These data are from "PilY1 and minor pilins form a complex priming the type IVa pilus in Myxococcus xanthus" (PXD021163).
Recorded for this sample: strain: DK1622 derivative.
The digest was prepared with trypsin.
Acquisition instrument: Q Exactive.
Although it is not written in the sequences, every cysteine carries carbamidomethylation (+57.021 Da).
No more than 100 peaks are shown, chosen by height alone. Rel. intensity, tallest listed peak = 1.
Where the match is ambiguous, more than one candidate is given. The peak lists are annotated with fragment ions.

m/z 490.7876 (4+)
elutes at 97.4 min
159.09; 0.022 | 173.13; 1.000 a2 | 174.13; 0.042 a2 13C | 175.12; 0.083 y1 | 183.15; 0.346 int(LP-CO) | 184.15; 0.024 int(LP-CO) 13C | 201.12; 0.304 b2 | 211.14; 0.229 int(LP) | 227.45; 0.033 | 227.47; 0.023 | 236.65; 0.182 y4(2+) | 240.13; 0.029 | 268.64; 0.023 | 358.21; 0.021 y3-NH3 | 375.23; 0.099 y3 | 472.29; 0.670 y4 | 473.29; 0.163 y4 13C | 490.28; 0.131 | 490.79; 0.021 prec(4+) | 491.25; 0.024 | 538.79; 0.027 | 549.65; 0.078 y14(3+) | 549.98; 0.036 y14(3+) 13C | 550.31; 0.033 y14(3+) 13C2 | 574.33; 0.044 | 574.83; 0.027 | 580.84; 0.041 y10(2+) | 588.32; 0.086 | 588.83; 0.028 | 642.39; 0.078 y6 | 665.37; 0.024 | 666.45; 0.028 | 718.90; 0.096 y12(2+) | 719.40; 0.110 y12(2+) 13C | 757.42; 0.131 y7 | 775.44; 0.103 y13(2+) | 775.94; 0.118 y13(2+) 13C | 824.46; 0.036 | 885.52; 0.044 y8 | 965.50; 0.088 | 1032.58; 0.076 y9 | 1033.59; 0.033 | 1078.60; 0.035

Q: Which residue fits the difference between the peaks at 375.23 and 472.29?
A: The gap amounts to 97.06; the matching residue is proline (P) at residue mass 97.05.

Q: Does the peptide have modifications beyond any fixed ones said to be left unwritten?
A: None to report.

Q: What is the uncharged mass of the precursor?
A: Take the m/z, subtract 1.00728, multiply what remains by 4, and you get 1959.121 Da.

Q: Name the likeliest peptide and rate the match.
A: {"SLLPLFEKFKDAVPSIR": "99%"}

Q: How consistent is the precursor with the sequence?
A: Referenced to the computed m/z of 490.7871, the error is +1.0 ppm.

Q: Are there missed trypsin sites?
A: 2; cleavage was missed after K8 and K10.